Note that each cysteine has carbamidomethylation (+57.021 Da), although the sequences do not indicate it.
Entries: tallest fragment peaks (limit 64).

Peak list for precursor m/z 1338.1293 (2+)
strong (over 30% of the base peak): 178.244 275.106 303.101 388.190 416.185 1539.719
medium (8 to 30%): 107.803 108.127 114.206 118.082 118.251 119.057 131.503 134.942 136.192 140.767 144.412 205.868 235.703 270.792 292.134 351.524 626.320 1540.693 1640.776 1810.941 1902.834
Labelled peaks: y14 at 1539.719 | y15 at 1640.776 | b2 at 303.101 | b3 at 416.185 | b5 at 626.320 | a2 at 275.106 | a3 at 388.190
Top candidate: (+26.02)-M(+15.99)EIPLFFDTPTANTGFNEYAAQR (40%)
Observed mass: 2674.244 Da

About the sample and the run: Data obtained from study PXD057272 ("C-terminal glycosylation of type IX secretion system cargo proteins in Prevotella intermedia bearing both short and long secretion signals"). Taxonomy: Prevotella intermedia ATCC 25611 = DSM 20706. Proteins were cut into peptides with trypsin. The instrument used was Orbitrap Fusion Lumos.